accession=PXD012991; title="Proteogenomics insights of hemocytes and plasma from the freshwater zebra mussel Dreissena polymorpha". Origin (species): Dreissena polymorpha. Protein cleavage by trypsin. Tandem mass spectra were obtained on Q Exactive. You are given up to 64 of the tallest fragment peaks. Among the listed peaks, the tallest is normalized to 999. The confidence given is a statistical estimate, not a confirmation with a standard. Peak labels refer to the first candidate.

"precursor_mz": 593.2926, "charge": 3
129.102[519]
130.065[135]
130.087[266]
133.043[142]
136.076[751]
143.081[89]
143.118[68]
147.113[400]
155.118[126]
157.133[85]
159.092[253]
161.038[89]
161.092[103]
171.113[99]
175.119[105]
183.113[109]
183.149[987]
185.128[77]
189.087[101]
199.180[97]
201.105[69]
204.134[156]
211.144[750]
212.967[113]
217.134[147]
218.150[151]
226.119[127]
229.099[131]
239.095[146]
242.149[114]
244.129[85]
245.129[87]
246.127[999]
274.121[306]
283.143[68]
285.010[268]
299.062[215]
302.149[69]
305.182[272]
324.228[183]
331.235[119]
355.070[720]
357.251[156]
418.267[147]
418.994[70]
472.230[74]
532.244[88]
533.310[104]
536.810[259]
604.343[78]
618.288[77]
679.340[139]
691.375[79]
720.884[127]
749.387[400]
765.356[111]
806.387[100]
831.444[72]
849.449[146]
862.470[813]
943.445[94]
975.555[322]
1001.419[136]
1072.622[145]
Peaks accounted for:
129.102  y1-H2O
130.087  y1-NH3
133.043  a1
147.113  y1
246.127  a2
274.121  b2
357.251  y3
472.230  y8²⁺
679.340  y12²⁺
806.387  y7
943.445  y8
Interpretation: C[+57.0215]LFPFGLHC[+57.0215]TGMPIK - very likely
Mods: carbamidomethylation on C1 and carbamidomethylation on C9; Elemental formula: C81H124N20O19S3; Precursor error: +2.6 ppm; Share of listed intensity explained: 23%; Backbone bonds with an ion: 6 of 14; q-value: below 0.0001; Protein: leucine--tRNA ligase (DPMN_112863, A0A9D4KH66); Precursor neutral mass: 1776.856 Da; Order taken from the database: C1-L2, P4-L7, C9-M12, P13-I14
Likely also present: STDKWFYGTSWLTGK, 3+, precursor 592.96. Ions: b2 189.087, y2 204.134, y3 305.182, y4 418.267, y5 604.343, b5 618.288, y6 691.375, b6 765.356, y8 849.449